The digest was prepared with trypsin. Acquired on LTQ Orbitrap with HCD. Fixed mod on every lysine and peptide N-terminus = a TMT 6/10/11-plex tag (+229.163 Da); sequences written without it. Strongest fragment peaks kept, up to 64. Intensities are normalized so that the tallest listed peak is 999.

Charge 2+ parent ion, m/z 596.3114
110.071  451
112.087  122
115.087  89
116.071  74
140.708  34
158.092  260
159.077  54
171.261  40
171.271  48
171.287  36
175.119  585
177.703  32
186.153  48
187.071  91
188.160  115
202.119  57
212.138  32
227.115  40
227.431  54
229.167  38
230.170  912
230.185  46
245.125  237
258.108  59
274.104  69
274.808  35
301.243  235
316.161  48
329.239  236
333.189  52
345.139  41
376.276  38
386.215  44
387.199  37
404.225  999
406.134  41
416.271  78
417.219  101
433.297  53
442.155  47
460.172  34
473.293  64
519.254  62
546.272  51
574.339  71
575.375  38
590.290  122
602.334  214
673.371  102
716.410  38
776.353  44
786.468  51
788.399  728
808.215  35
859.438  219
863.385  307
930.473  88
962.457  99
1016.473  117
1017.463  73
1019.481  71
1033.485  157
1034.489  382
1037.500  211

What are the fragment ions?
175.119  y1 +R
333.189  y3 +AS
404.225  y4 +A
519.254  y5 +D
590.290  y6 +A
776.353  y8 +GE
863.385  y9 +S
329.239  b1 +V
416.271  b2 +S
473.293  b3 +G
602.334  b4 +E
673.371  b5 +A
788.399  b6 +D
859.438  b7 +A
930.473  b8 +A
158.092  y1-NH3
245.125  y2-NH3
316.161  y3-NH3
386.215  y4-H2O
387.199  y4-NH3
301.243  a1
574.339  a4
159.077  int(AS)
187.071  int(GE)
258.108  int(GEA)
274.104  int(SGE)
345.139  int(SGEA)
112.087  immonium R-NH3
230.170  whole tag

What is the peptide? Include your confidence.
- VSGEADAASR 0.99

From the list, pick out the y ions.
y1, y3, y4, y5, y6, y8 and y9.

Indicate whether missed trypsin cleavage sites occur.
No, none.

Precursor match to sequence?
Expected m/z 596.3120; deviation -1.0 ppm.

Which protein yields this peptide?
Protein phosphatase 1F (PPM1F, P49593), residues 337 to 346.